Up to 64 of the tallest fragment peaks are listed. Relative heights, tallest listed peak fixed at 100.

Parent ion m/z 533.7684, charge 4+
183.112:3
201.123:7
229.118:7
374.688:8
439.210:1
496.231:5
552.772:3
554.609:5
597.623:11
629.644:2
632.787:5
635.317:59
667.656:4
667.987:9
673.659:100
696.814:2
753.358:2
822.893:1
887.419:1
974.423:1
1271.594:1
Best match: IDLERLQC[Carbamidomethyl]LNESREGSGR (0.99)
Precursor mass error: +0.2 ppm
Share of listed intensity explained: 92%
Bond coverage: 11 of 17
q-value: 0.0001
From protein: PITH domain-containing protein 1 (PITHD1, Q9GZP4)
Taxon: Homo sapiens
Precursor neutral mass: 2131.044 Da
Residues the ladder does not order: S12-R18
Identified fragments:
  201.123 a2
  229.118 b2
  374.688 y7++
  439.210 y8++
  496.231 y9++
  552.772 y10++
  554.609 y14+++
  597.623 y15+++
  632.787 y11++
  635.317 y16+++
  673.659 y17+++
  696.814 y12++
  753.358 y13++
  822.893 y14-NH3++
  887.419 y15-NH3++
  974.423 y9-NH3

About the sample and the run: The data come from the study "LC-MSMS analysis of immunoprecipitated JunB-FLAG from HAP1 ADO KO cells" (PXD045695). The sample material stems from Homo sapiens. Digestion of the proteins employed trypsin. Acquisition details: instrument Orbitrap Eclipse, fragmentation HCD.